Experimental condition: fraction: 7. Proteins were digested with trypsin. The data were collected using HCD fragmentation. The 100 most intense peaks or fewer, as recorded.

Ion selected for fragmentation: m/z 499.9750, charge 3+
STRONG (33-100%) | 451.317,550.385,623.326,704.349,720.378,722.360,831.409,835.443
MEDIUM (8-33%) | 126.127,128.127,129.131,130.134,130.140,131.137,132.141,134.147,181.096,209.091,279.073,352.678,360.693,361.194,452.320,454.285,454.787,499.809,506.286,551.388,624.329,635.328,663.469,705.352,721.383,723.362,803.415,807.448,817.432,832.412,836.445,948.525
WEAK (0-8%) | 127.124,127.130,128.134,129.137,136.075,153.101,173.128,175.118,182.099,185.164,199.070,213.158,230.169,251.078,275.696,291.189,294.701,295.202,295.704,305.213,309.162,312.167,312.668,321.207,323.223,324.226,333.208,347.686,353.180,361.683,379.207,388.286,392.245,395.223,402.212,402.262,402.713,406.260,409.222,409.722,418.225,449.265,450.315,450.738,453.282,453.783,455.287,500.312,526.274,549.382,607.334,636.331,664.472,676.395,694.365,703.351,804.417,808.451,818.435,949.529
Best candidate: [TMTpro]-SGGESLLVK[TMTpro] (confidence 99%)
PTMs: a TMTpro tag on the N-terminus and a TMTpro tag on K9
Molecular formula: C54[13C]14H118N12[15N]4O20
Precursor error: -1.8 ppm
Matched intensity: 58%
Cleavages seen: 8 of 8
Order not shown by the fragments: none
Peak annotations:
m/z 451.32: y1 +K[TMTpro]
m/z 550.39: y2 +V
m/z 275.70: y2++
m/z 663.47: y3 +L
m/z 392.25: b1 +[TMTpro]-S
m/z 449.27: b2 +G
m/z 506.29: b3 +G
m/z 635.33: b4 +E
m/z 722.36: b5 +S
m/z 835.44: b6 +L
m/z 948.53: b7 +L
m/z 704.35: b5-H2O
m/z 817.43: b6-H2O
m/z 607.33: a4
m/z 694.37: a5
m/z 807.45: a6
m/z 185.16: internal-LV-CO
m/z 213.16: internal-LV
m/z 305.21: tag ion
m/z 126.13: reporter
m/z 127.12: reporter
m/z 127.13: reporter
m/z 128.13: reporter
m/z 128.13: reporter
m/z 129.13: reporter
m/z 129.14: reporter
m/z 130.13: reporter
m/z 130.14: reporter
m/z 131.14: reporter
m/z 132.14: reporter
m/z 134.15: reporter
m/z 452.32: y1 M+1
m/z 551.39: y2 M+1
m/z 636.33: b4 M+1
m/z 664.47: y3 M+1
m/z 705.35: b5-H2O M+1
m/z 723.36: b5 M+1
m/z 808.45: a6 M+1
m/z 818.44: b6-H2O M+1
m/z 836.45: b6 M+1
m/z 949.53: b7 M+1